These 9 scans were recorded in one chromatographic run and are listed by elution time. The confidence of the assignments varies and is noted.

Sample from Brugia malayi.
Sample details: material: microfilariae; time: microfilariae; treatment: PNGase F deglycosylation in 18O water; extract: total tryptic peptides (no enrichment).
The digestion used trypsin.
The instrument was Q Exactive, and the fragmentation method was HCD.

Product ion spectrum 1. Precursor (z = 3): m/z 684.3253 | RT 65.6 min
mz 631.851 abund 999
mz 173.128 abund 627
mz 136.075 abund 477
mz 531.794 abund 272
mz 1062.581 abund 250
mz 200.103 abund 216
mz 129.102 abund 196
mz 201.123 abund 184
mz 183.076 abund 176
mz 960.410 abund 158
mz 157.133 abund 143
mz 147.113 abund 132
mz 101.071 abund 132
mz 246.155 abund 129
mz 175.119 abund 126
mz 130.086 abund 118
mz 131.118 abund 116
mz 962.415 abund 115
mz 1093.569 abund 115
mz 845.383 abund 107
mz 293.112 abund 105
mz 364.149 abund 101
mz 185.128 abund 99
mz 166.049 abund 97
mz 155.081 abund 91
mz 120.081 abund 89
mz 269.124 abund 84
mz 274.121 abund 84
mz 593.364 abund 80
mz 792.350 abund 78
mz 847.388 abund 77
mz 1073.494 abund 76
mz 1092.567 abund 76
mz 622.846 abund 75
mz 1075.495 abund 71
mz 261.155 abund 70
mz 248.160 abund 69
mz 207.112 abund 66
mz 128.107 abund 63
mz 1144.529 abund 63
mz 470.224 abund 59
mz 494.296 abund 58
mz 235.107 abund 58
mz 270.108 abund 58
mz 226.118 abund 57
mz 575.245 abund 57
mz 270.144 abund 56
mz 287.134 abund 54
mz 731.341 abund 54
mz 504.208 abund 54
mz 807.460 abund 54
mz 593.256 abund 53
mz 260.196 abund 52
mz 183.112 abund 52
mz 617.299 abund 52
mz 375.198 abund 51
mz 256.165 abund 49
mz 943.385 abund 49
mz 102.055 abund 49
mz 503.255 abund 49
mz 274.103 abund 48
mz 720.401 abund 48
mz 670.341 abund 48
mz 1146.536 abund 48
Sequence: AQSAYEAALALDNNNQEAR picked at isotope +2
Confidence: 99%
Fragment matches: 101.071: Imm-Q | 102.055: Imm-E | 136.075: Imm-Y | 175.119: y1 | 183.076: b2-NH3 | 200.103: b2 | 246.155: y2 | 256.165: internal AAL | 269.124: b3-H2O | 270.108: b3-NH3 | 287.134: b3 | 364.149: internal AYE | 375.198: y3 | 503.255: y4 | 504.208: b5-NH3 | 617.299: y5 | 731.341: y6 | 792.350: b8 | 845.383: y7 | 943.385: y8-NH3 | 960.410: y8 | 1073.494: y9 | 1144.529: y10

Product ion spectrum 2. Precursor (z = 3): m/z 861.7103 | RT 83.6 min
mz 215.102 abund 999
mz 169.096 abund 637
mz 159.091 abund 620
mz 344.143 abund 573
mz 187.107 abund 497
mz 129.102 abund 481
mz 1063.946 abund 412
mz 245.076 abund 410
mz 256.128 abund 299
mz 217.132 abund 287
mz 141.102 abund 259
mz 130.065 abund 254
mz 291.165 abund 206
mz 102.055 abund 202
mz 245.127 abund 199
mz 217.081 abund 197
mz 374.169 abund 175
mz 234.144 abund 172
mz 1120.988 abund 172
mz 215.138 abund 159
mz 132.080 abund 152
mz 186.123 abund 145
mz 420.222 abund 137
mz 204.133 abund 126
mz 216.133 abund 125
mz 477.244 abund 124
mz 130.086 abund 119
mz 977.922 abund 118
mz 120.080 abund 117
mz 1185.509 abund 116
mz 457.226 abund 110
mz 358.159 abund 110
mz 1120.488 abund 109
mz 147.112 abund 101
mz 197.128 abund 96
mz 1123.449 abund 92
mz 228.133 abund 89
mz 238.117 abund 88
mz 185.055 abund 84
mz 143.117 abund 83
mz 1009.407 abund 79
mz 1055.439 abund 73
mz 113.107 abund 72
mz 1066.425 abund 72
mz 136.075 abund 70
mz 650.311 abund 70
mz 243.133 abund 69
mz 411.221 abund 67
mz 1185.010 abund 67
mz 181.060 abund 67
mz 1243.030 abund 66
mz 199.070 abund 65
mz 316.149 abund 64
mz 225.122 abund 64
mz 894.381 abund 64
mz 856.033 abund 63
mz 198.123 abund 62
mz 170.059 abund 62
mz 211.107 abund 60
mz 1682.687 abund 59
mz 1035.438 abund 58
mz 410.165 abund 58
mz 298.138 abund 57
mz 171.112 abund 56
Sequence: VDELGDSK[+57.0215]PFEWNDEDTEWSK
Confidence: 70%
Fragment matches: 102.055: Imm-E | 120.080: Imm-F | 129.102: y1-H2O | 130.086: y1-NH3 | 143.117: internal LG-CO | 147.112: y1 | 159.091: Imm-W | 171.112: internal LG | 187.107: a2 | 199.070: internal DT-H2O | 215.102: b2 | 215.138: internal EL-CO | 216.133: y2-H2O | 217.081: internal DT | 217.132: internal PF-CO | 225.122: internal EL-H2O | 234.144: y2 | 243.133: internal EL | 245.076: internal DE | 245.127: internal PF | 316.149: a3 | 344.143: b3 | 358.159: internal DEL | 374.169: y6-H2O²⁺ | 420.222: y3 | 457.226: b4 | 650.311: y5 | 856.033: precursor-NH3³⁺ | 894.381: y7 | 977.922: y15²⁺ | 1009.407: y8 | 1035.438: y16²⁺ | 1055.439: y17-NH3²⁺ | 1063.946: y17²⁺ | 1120.488: y18²⁺ | 1120.988: y18²⁺+i | 1123.449: y9 | 1185.010: y19²⁺ | 1185.509: y19²⁺+i | 1682.687: y13

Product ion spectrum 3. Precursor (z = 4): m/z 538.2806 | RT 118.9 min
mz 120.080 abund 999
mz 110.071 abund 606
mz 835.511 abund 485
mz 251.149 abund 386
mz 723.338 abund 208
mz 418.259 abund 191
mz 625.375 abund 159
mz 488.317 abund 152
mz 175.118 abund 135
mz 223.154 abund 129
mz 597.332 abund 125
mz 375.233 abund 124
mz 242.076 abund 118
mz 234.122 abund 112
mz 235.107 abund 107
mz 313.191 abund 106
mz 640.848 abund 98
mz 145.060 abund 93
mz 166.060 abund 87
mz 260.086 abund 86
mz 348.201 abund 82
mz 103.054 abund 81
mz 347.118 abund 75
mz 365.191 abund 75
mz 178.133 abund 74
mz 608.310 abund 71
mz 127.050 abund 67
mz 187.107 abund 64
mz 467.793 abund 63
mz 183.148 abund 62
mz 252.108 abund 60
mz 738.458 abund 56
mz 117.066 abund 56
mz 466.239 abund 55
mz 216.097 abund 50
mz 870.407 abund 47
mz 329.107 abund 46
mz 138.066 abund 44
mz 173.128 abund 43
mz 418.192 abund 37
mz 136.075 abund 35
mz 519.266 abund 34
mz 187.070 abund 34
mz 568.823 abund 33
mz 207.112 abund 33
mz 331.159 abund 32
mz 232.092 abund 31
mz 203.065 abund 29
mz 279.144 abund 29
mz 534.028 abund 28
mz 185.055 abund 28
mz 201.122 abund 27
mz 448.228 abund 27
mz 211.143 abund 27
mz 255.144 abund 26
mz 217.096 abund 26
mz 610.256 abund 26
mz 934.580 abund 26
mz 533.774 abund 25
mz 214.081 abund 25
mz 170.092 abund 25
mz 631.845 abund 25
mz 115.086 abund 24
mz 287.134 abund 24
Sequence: LHNTAADFSGSDVPLHISIR
Confidence: 99%
Fragment matches: 110.071: Imm-H | 117.066: internal SG-CO | 120.080: Imm-F | 127.050: internal SG-H2O | 145.060: internal SG | 173.128: internal IS-CO | 175.118: y1 | 183.148: internal PL-CO | 185.055: internal SD-H2O | 187.070: internal AD | 201.122: internal IS | 203.065: internal SD | 207.112: internal FS-CO | 211.143: internal PL | 214.081: internal SGS-H2O | 216.097: internal NT | 217.096: internal FS-H2O | 223.154: a2 | 232.092: internal SGS | 235.107: internal FS | 242.076: internal GSD-H2O | 251.149: b2 | 252.108: internal HN | 260.086: internal GSD | 287.134: internal NTA | 313.191: y5²⁺ | 347.118: internal SGSD | 348.201: internal PLH | 365.191: b3 | 375.233: y3 | 418.259: y7²⁺ | 448.228: b4-H2O | 466.239: b4 | 467.793: y8²⁺ | 488.317: y4 | 519.266: b5-H2O | 533.774: precursor-H2O⁴⁺ | 534.028: precursor-H2O⁴⁺+i | 568.823: y10²⁺ | 597.332: y11²⁺ | 608.310: b6 | 625.375: y5 | 631.845: y12-H2O²⁺ | 640.848: y12²⁺ | 723.338: b7 | 738.458: y6 | 835.511: y7 | 870.407: b8 | 934.580: y8

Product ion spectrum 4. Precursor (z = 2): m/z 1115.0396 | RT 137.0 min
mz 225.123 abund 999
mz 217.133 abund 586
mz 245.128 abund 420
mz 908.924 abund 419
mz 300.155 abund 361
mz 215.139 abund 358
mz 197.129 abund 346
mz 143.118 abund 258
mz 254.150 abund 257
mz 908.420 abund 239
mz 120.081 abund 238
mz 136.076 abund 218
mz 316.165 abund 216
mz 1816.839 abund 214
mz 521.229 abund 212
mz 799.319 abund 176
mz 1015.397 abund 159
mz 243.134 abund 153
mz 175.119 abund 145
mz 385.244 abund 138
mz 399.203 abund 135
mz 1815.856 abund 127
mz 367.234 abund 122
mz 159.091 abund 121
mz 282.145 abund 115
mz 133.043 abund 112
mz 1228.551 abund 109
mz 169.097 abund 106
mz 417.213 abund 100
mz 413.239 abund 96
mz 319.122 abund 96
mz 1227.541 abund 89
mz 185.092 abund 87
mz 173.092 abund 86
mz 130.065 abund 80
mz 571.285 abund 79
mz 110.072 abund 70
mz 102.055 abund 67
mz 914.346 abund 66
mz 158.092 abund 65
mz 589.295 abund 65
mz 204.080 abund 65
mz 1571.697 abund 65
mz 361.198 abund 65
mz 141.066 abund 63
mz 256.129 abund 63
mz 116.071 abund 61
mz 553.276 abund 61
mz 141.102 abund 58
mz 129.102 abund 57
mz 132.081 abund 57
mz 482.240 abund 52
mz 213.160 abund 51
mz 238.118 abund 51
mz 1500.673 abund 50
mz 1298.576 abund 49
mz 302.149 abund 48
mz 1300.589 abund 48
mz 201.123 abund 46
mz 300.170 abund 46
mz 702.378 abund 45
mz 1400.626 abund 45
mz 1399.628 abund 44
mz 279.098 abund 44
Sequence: ELGIPFATTAIVTDYDC[+57.0215]WR picked at isotope +1
Confidence: 99%
Fragment matches: 102.055: a1 | 120.081: Imm-F | 133.043: Imm-C(cam) | 136.076: Imm-Y | 158.092: y1-NH3 | 159.091: Imm-W | 173.092: internal AT | 175.119: y1 | 201.123: internal VT | 213.160: internal IV | 215.139: a2 | 217.133: internal PF-CO | 225.123: b2-H2O | 243.134: b2 | 245.128: internal PF | 279.098: internal DY | 282.145: b3-H2O | 300.155: b3 | 316.165: internal PFA | 361.198: y2 | 385.244: a4 | 413.239: b4 | 417.213: internal PFAT | 521.229: y3 | 589.295: internal PFATTA | 799.319: y5 | 908.420: y15²⁺ | 908.924: y15²⁺+i | 914.346: y6 | 1015.397: y7 | 1227.541: y9 | 1228.551: y9+i | 1298.576: y10 | 1399.628: y11 | 1400.626: y11+i | 1500.673: y12

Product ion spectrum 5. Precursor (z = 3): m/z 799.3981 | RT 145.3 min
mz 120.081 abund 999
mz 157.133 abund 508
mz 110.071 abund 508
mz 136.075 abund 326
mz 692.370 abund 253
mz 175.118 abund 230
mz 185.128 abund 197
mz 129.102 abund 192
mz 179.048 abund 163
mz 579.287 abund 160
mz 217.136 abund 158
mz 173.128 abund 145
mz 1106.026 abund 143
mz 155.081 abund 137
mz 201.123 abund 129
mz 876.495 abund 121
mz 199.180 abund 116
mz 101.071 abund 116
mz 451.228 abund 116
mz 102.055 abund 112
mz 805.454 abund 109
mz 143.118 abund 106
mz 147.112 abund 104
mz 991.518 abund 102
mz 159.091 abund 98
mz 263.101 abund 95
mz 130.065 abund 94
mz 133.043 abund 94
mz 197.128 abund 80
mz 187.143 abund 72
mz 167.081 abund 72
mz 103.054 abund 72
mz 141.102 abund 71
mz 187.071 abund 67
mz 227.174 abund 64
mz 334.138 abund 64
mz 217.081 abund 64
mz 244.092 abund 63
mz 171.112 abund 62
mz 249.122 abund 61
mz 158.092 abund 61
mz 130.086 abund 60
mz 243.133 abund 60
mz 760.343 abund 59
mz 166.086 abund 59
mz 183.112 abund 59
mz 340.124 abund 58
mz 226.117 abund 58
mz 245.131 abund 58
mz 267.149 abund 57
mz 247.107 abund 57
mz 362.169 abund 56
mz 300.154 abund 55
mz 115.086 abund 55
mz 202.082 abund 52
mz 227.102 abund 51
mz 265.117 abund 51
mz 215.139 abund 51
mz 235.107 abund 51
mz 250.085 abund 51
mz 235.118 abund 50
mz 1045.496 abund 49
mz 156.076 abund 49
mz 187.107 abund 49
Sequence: AINSASDHPYTVFDALIQFER picked at isotope +2
Confidence: 75%
Not ruled out: AIN[+0.9840]SASDHPYTVFDALIQFER picked at isotope +1 (15%)
Either deamidation, or the instrument picked a heavier isotope.
Fragment matches under the best match: 101.071: Imm-Q | 102.055: Imm-E | 110.071: Imm-H | 120.081: Imm-F | 136.075: Imm-Y | 157.133: a2 | 158.092: y1-NH3 | 173.128: internal TV-CO | 175.118: y1 | 183.112: internal TV-H2O | 185.128: b2 | 187.071: internal DA | 199.180: internal LI-CO | 201.123: internal TV | 202.082: internal NS | 226.117: y3²⁺ | 227.174: internal LI | 235.107: internal FD-CO | 235.118: internal HP | 247.107: internal YT-H2O | 263.101: internal FD | 265.117: internal YT | 300.154: internal DAL | 334.138: internal FDA | 340.124: internal SDH | 362.169: internal PYT | 451.228: y3 | 579.287: y4 | 692.370: y5 | 805.454: y6 | 876.495: y7 | 991.518: y8

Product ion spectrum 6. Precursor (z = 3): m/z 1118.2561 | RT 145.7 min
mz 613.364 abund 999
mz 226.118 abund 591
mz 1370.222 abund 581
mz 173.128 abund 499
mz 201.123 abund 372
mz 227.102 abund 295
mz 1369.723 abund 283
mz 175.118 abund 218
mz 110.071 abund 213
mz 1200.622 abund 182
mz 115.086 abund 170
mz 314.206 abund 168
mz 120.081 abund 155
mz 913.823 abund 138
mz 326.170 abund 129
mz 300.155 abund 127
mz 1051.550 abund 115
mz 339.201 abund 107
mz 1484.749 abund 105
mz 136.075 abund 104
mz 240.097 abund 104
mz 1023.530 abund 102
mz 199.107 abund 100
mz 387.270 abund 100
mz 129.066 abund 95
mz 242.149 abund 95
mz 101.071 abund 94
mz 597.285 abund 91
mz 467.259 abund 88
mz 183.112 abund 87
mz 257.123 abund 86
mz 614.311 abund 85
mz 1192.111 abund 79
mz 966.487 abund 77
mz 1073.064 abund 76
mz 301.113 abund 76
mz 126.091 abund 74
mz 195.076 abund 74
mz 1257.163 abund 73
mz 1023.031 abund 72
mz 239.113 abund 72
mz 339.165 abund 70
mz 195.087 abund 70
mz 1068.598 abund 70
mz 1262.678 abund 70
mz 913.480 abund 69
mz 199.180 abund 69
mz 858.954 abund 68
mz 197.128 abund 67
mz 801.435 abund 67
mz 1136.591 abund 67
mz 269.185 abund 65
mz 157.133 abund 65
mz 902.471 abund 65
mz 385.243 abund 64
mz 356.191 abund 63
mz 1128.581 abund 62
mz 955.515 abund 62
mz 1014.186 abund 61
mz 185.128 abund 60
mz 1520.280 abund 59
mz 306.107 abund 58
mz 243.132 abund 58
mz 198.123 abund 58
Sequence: SLIADNPQIQQVIESNPELGHLLNDPEVIR picked at isotope +1
Confidence: 90%
Fragment matches: 101.071: Imm-Q | 110.071: Imm-H | 157.133: internal IA-CO | 173.128: a2 | 175.118: y1 | 183.112: b2-H2O | 185.128: internal IA | 195.087: internal GH | 198.123: internal PQ-CO | 199.107: internal PE-CO | 201.123: b2 | 226.118: internal PQ | 227.102: internal PE | 242.149: internal QI | 243.132: internal IE | 257.123: internal QQ | 300.155: internal IAD | 301.113: internal ADN | 314.206: b3 | 326.170: internal PEV | 339.201: internal PQI | 356.191: internal QQV | 385.243: b4 | 387.270: y3 | 467.259: internal PQIQ | 597.285: b6-NH3 | 613.364: y5 | 614.311: b6 | 801.435: y14²⁺ | 955.515: y8 | 966.487: y17²⁺ | 1023.031: y18²⁺ | 1023.530: y18²⁺+i | 1068.598: y9 | 1136.591: y20²⁺ | 1192.111: y21-NH3²⁺ | 1200.622: y21²⁺ | 1257.163: y22²⁺ | 1262.678: y11 | 1369.723: y24²⁺ | 1370.222: y24²⁺+i

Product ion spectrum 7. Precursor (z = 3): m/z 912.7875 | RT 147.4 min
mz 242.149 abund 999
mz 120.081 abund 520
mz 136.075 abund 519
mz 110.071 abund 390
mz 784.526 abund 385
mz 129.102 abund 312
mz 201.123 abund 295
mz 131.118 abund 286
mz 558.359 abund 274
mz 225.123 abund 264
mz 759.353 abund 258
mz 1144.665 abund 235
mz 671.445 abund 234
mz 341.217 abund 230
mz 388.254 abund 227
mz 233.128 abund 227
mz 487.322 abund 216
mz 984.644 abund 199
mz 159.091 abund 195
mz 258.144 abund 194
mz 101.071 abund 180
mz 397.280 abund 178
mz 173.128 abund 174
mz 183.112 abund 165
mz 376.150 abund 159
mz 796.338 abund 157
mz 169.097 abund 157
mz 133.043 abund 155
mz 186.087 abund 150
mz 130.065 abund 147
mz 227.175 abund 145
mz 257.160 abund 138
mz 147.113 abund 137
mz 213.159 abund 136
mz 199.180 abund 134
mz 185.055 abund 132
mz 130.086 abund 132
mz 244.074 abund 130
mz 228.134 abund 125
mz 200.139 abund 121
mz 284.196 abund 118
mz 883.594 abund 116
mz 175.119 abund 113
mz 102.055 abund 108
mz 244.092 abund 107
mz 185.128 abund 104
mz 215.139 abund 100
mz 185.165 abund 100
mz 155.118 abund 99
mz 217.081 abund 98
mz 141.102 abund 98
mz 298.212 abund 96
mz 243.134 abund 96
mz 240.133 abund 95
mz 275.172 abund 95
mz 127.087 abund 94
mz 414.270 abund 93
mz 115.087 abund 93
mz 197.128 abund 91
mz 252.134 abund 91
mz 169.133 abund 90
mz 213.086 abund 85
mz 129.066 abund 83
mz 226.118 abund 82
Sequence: IQVTDSDPYDDDNLC[+57.0215]TVIIAVLQK picked at isotope +1
Confidence: 99%
Fragment matches: 101.071: Imm-Q | 129.102: y1-H2O | 130.086: y1-NH3 | 133.043: Imm-C(cam) | 136.075: Imm-Y | 147.113: y1 | 173.128: internal VT-CO | 183.112: internal VT-H2O | 185.128: internal IA | 185.165: internal VI-CO | 199.180: internal II-CO | 200.139: internal QV-CO | 201.123: internal VT | 213.086: internal DP | 213.159: internal VI | 217.081: internal TD | 225.123: b2-NH3 | 227.175: internal II | 228.134: internal QV | 242.149: b2 | 257.160: y2-H2O | 258.144: y2-NH3 | 275.172: y2 | 284.196: internal IAV | 298.212: internal IIA | 341.217: b3 | 376.150: internal DPY | 388.254: y3 | 397.280: internal VIIA | 487.322: y4 | 558.359: y5 | 671.445: y6 | 759.353: b7 | 784.526: y7 | 883.594: y8 | 984.644: y9 | 1144.665: y10

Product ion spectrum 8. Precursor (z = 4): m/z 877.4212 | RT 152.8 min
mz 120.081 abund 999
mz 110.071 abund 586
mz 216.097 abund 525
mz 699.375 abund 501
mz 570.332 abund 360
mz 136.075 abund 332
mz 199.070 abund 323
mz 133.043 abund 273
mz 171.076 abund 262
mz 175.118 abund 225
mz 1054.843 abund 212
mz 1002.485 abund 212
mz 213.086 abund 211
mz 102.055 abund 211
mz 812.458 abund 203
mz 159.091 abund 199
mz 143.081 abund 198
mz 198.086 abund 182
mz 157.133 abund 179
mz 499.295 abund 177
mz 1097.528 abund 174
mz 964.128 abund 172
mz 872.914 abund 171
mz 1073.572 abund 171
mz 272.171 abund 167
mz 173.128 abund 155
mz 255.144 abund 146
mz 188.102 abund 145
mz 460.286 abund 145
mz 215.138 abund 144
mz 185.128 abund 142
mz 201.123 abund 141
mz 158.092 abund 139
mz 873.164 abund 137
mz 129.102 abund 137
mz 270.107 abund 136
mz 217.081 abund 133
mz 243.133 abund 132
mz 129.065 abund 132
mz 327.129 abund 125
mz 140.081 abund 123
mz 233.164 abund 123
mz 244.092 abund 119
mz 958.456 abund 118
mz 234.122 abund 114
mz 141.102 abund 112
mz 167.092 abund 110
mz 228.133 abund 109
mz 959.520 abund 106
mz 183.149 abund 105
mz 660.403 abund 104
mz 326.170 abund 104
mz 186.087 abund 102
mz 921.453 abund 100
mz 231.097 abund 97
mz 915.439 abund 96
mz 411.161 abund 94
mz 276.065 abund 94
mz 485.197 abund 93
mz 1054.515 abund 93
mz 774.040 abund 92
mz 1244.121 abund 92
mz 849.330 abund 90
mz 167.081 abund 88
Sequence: NTESALENC[+57.0215]N[+0.9840]SLSEGHLHPDLLNFLEANLPR picked at isotope +1
Confidence: 75%
Not ruled out: NTESALEN[+0.9840]C[+57.0215]NSLSEGHLHPDLLNFLEANLPR picked at isotope +1 (15%)
Fragment matches under the best match: 102.055: Imm-E | 110.071: Imm-H | 120.081: Imm-F | 133.043: Imm-C(cam) | 157.133: internal AL-CO | 158.092: y1-NH3 | 173.128: internal SL-CO | 175.118: y1 | 185.128: internal AL | 186.087: internal AN | 188.102: a2 | 198.086: b2-H2O | 199.070: b2-NH3 | 201.123: internal SL | 213.086: internal PD | 215.138: internal LE-CO | 216.097: b2 | 217.081: internal ES | 228.133: internal LN | 231.097: internal TE | 243.133: internal LE | 244.092: internal EN | 255.144: y2-NH3 | 272.171: y2 | 276.065: internal C[+57.0215]N[+0.9840] | 326.170: internal PDL | 327.129: b3-H2O | 411.161: internal SEGH | 485.197: b5-H2O | 499.295: y4 | 570.332: y5 | 699.375: y6 | 812.458: y7 | 872.914: precursor-NH3⁴⁺ | 873.164: precursor-NH3⁴⁺+i | 959.520: y8 | 964.128: y25³⁺ | 1054.515: y28³⁺ | 1054.843: y28³⁺+i | 1073.572: y9 | 1097.528: y29³⁺ | 1244.121: y22²⁺

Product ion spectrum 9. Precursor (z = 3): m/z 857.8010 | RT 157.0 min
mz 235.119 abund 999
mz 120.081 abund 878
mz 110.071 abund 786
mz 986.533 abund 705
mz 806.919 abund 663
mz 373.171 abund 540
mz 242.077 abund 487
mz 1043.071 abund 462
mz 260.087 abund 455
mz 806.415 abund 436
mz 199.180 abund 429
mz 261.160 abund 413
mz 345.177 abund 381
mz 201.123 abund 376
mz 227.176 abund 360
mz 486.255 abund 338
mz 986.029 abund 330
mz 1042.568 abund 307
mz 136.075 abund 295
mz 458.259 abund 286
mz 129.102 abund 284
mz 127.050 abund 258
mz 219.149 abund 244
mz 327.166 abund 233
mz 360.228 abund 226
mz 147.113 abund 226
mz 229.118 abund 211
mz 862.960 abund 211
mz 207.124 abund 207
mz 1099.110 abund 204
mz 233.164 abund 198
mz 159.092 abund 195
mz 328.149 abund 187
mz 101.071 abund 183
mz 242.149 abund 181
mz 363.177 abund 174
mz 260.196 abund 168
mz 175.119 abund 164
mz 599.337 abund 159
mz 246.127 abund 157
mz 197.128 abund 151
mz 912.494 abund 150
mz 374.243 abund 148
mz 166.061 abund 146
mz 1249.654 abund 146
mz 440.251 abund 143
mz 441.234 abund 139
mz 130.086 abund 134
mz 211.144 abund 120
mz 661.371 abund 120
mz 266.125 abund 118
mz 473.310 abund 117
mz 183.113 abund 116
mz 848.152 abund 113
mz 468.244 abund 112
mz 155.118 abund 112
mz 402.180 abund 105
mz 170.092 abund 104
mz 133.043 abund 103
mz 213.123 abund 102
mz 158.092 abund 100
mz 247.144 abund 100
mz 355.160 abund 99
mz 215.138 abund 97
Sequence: GSDILIFVIPHQFVENVC[+57.0215]IQLK picked at isotope +2
Confidence: 99%
Fragment matches: 101.071: Imm-Q | 110.071: Imm-H | 120.081: Imm-F | 127.050: b2-H2O | 129.102: y1-H2O | 130.086: y1-NH3 | 133.043: Imm-C(cam) | 147.113: y1 | 242.077: b3-H2O | 260.087: b3 | 260.196: y2 | 345.177: a4 | 355.160: b4-H2O | 360.228: internal IFV | 363.177: internal PHQ | 373.171: b4 | 374.243: internal LIF | 402.180: internal C[+57.0215]IQ | 458.259: a5 | 468.244: b5-H2O | 473.310: internal LIFV | 486.255: b5 | 599.337: b6 | 661.371: y5 | 806.415: y13²⁺ | 806.919: y13²⁺+i | 862.960: y14²⁺ | 912.494: y15²⁺ | 986.029: y16²⁺ | 986.533: y16²⁺+i | 1042.568: y17²⁺ | 1043.071: y17²⁺+i | 1099.110: y18²⁺ | 1249.654: y10